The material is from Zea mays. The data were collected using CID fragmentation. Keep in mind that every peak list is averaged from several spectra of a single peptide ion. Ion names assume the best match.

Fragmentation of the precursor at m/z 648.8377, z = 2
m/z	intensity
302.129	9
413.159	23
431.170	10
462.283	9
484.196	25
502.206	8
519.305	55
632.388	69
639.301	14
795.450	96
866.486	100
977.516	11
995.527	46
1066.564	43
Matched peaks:
302.13: b_3
413.16: b_4-H2O
431.17: b_4
462.28: y_4
484.20: b_5-H2O
502.21: b_5
519.31: y_5
632.39: y_6
795.45: y_7
866.49: y_8
977.52: y_9-H2O
995.53: y_9
1066.56: y_10
Hits:
  ETAEAYLGTTIK [99%]
Explained intensity: 97%